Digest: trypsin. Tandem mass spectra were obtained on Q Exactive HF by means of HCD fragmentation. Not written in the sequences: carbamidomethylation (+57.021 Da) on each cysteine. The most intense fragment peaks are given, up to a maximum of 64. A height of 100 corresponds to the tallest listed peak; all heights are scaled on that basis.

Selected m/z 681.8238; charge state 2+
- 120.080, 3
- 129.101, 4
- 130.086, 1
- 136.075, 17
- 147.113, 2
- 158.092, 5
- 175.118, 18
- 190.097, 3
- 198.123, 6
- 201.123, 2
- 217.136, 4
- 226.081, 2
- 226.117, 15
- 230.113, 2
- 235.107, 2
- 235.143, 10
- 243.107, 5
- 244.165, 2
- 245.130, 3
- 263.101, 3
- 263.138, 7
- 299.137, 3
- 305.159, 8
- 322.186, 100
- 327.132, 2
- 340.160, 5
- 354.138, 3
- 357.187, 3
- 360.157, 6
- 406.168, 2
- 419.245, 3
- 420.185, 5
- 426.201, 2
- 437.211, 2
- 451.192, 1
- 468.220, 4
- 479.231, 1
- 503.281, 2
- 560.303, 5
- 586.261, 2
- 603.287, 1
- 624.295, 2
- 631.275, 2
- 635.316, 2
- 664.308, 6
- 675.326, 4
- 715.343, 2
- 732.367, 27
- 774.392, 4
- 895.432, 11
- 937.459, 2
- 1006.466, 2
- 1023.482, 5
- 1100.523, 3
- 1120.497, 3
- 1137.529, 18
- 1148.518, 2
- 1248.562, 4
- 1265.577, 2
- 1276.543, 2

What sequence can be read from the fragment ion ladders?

Precursor at m/z 681.8238 and 2+, hence neutral mass 1361.633 Da.

y ions in order from the C-terminus, measured from water plus a proton (19.018):
y1 175.118: +156.100 = R
y3 419.245: +244.127 = a gap that may be F + P, or L/I + M (this step gives no order)
y5 635.316: +216.071 = a gap that may be D + T, or E + S (this step gives no order)
y6 732.367: +97.051 = P
y7 895.432: +163.065 = Y
y8 1023.482: +128.050 = Q
y9 1137.529: +114.047 = N
y10 1265.577: +128.048 = Q
MH+ minus the last y ion: 97.06 = P

From the N-terminus, the b series, with one proton (1.007) as its origin:
b2 226.117: +225.110 = a gap that may be P + Q (this step gives no order)
b3 340.160: +114.043 = N
b4 468.220: +128.060 = Q
b5 631.275: +163.055 = Y

Result: PQNQYP<gap 216.071><gap 244.127>R, incomplete where a mass is shown.

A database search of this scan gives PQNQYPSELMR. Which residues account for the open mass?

- SE: calculated 216.075, observed 216.071
- LM: calculated 244.125, observed 244.127
Calculated mass 1361.640 Da; observed 1361.633 Da.

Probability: 0.99
Interpreted peaks:
ion	m/z
imm(Y)	136.075
y1-NH3	158.092
y1	175.118
a2	198.123
internal-LM-CO	217.136
b2	226.117
internal-QN	243.107
internal-LM	245.130
b3	340.160
internal-NQY	406.168
y3	419.245
b4-NH3	451.192
b4	468.220
a5	603.287
y10-H2O 2+	624.295
b5	631.275
y5	635.316
y6-NH3	715.343
y6	732.367
y7	895.432
y8-NH3	1006.466
y8	1023.482
y9-NH3	1120.497
y9	1137.529
y10-NH3	1248.562
y10	1265.577